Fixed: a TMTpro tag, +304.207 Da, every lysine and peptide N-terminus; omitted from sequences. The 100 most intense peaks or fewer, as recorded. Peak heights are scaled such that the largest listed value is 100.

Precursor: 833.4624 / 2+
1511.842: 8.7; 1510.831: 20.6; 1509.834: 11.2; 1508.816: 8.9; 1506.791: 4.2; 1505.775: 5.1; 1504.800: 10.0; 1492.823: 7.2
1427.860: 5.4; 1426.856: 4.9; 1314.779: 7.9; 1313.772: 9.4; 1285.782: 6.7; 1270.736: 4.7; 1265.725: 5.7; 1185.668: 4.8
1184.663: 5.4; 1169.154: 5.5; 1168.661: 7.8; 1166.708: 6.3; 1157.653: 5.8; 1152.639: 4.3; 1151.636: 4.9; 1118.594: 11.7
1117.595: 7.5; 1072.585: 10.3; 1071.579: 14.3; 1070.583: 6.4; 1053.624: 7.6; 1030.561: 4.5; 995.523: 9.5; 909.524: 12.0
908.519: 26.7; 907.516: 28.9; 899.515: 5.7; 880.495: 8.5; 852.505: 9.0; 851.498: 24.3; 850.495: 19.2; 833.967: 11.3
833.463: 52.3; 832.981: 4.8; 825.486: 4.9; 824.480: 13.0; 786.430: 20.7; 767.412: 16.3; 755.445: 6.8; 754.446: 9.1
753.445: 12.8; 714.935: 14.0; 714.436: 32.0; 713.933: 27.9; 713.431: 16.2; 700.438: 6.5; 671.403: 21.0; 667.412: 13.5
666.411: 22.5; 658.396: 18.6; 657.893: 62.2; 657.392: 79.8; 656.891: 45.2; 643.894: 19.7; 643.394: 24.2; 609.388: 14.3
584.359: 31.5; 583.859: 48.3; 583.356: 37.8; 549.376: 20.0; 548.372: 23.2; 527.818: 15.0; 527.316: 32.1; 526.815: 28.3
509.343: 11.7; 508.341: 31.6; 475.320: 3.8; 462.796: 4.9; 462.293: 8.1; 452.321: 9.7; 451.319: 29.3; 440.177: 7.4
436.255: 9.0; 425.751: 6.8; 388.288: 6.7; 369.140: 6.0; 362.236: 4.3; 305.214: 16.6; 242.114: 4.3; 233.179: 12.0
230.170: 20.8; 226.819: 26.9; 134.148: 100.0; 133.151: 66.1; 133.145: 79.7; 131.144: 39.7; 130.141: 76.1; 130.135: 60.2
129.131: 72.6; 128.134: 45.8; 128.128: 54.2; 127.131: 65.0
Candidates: {"MTVMIN(deam)GYK": "70%"}
Measured neutral mass: 1664.910 Da
Annotation:
mz,ion
127.131,reporter ion
128.128,reporter ion
128.134,reporter ion
129.131,reporter ion
130.135,reporter ion
130.141,reporter ion
131.144,reporter ion
133.145,reporter ion
133.151,reporter ion
134.148,reporter ion
305.214,whole tag
436.255,b1
451.319,y1
452.321,y1 isotope
671.403,y3
767.412,b4
786.430,y4
833.463,parent++
833.967,parent++ isotope
852.505,a5
880.495,b5
899.515,y5
995.523,b6
1030.561,y6

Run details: The proteins had been digested by trypsin. What were the spectra measured on? Orbitrap Fusion Lumos.